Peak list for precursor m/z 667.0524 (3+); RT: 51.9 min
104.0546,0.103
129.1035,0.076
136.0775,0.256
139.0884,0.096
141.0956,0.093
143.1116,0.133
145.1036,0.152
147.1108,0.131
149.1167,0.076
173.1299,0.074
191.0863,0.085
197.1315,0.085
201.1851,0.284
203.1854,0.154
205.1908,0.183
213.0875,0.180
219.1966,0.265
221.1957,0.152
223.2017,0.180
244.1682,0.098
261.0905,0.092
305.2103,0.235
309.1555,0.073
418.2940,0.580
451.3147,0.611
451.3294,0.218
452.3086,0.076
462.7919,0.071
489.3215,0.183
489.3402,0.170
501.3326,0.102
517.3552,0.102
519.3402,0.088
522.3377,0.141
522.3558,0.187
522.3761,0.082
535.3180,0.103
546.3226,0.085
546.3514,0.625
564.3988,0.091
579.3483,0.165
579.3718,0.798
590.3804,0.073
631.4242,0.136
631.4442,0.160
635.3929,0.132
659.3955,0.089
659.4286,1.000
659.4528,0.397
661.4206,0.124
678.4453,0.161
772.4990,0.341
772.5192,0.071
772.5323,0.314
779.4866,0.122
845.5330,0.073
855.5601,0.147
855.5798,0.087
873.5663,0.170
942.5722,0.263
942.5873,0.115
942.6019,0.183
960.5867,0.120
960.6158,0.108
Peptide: [+304.2054]-LAGLITSMETVGAK[+304.2054]
Certainty: strong
Lower-ranked matches: none found
Modified residues: an iTRAQ 8-plex tag on the N-terminus and an iTRAQ 8-plex tag on K14
Explained intensity: 45%
Cleavages seen: 11 of 13
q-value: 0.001
Protein match: Exocyst complex component 7 (EXOC7, A0ABI7XY91)
Residues: 473-486
Organism: Felis catus
Labelled peaks: imm(M) at 104.05 | internal ME at 261.09 | tag ion at 305.21 | b1 at 418.29 | y1 at 451.31 | y2 at 522.36 | b3 at 546.35 | y3 at 579.37 | a4 at 631.44 | b4 at 659.43 | y4-17 at 661.42 | y4 at 678.45 | b5 at 772.52 | y5 at 779.49 | b6-18 at 855.56 | b6 at 873.57 | b7-18 at 942.59 | b7 at 960.59

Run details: The specimen is from Felis catus. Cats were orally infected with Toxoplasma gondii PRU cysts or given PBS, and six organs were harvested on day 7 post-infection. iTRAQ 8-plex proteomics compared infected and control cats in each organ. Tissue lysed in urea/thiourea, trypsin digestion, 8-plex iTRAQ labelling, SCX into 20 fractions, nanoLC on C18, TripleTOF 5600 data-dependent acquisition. The peptides come from proteins digested with trypsin. Instrument of acquisition: TripleTOF 5600.